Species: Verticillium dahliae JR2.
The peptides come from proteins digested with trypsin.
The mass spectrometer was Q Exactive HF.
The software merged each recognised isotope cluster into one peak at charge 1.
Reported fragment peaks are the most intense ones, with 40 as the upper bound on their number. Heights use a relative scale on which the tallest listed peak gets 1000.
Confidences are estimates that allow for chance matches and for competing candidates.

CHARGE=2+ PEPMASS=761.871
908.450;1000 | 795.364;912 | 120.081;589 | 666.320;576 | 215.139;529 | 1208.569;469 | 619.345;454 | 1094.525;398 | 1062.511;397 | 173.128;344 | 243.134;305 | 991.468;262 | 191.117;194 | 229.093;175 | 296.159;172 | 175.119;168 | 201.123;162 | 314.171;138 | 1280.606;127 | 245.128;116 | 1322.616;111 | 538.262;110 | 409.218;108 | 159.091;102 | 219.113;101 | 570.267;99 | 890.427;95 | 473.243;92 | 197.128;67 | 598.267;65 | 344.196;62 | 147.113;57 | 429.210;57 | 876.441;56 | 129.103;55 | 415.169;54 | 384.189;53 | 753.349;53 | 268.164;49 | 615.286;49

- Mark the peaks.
    159.091 imm. W
  173.128 a2+
  175.119 y1+
  201.123 b2+
  215.139 internal-LE-CO
  229.093 internal-NN
  243.134 internal-LE
  409.218 y3+
  429.210 b4+
  538.262 y4+
  598.267 b5-NH3+
  615.286 b5+
  666.320 y6+
  753.349 precursor-NH3++
  795.364 y7+
  908.450 y8+
  1094.525 y9+
  1208.569 y10+
  1322.616 y11+

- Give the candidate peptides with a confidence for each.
  SLNNWLEGAEYAR - firm